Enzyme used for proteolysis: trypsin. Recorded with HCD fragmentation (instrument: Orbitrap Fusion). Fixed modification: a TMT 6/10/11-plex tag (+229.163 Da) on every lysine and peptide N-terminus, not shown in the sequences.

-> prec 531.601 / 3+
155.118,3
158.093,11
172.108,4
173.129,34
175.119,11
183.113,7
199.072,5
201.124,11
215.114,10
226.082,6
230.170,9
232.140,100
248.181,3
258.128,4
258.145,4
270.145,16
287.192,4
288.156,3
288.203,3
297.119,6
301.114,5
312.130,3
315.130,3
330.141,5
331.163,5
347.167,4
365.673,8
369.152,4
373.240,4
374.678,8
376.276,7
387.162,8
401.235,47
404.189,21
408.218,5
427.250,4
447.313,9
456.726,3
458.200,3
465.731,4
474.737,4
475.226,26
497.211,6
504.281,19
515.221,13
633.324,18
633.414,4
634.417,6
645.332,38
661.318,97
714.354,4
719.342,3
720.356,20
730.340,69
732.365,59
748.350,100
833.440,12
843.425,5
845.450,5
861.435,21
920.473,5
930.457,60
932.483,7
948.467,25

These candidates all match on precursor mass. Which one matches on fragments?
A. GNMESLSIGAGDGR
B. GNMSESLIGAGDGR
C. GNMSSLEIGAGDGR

GNMESLSIGAGDGR, option A. How many b and y ions does each candidate match? 15 for A, 11 for B and 9 for C.

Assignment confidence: 99%
Peak annotations: 158.09 y1-NH3, 173.13 int. SL-CO, 175.12 y1, 183.11 int. SL-H2O, 201.12 int. SL, 215.11 y2-NH3, 230.17 cleaved tag, 232.14 y2, 258.15 int. SIG, 270.15 int. SLS-H2O, 287.19 b1, 288.16 int. SLS, 301.11 int. GAGD, 330.14 y3-NH3, 347.17 y3, 373.24 a2, 387.16 y4-NH3, 401.24 b2, 404.19 y4, 458.20 y5-NH3, 475.23 y5, 504.28 a3, 515.22 y6-NH3, 633.32 a4, 645.33 y7, 661.32 b4, 714.35 y8-H2O, 720.36 a5, 730.34 b5-H2O, 732.37 y8, 748.35 b5, 833.44 a6, 843.43 b6-H2O, 845.45 y9, 861.44 b6, 920.47 a7, 930.46 b7-H2O, 932.48 y10, 948.47 b7